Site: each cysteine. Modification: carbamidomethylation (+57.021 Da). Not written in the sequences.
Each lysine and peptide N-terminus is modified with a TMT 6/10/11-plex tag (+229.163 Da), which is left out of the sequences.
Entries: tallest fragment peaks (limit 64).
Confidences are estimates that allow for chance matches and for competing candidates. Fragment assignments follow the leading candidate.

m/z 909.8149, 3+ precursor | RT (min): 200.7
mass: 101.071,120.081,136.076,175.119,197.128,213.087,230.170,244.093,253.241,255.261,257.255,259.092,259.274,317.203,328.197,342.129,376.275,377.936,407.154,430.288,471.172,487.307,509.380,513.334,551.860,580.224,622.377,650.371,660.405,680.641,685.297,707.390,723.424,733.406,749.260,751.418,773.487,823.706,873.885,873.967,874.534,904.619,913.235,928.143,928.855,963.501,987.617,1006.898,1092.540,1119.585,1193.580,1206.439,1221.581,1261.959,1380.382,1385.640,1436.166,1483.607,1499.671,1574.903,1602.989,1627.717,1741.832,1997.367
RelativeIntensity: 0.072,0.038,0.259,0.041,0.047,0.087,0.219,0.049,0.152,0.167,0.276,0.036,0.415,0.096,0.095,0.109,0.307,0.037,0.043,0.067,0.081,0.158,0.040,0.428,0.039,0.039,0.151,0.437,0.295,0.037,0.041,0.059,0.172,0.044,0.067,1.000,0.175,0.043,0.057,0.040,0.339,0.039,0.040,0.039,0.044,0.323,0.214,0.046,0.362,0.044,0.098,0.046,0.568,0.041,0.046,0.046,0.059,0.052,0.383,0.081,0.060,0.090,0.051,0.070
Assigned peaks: b5 751.42, b9 1221.58, b4 650.37, y2 513.33, b11 1499.67, b8 1092.54, y5 874.53, b7 963.50, y1 376.28, y3 660.41, immonium Y 136.08, tag ion 230.17, y6 987.62, y4 773.49, a5 723.42, b3 487.31, a4 622.38, internal-PDE 342.13, a9 1193.58, b1 317.20, b12 1627.72, internal-PD 213.09, internal-PDEE 471.17, immonium Q 101.07, b2 430.29, internal-PDEEYD 749.26, internal-DQ 244.09, b5-H2O 733.41, internal-YDQ 407.15, y12-H2O^2 873.97, immonium F 120.08, internal-EE 259.09
Candidate sequences:
#1 SIGYTPDEEYDQLITLFHK (0.99)
Mods: only the fixed ones | Chemical formula: C120[13C]8H193N25[15N]2O38 | Theoretical neutral mass: 2726.4209 Da | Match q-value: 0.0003 | Organism: Mytilus galloprovincialis

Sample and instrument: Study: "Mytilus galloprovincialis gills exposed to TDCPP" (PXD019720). Material from Mytilus galloprovincialis was analysed. Protease: trypsin. MS instrument: LTQ Orbitrap Elite.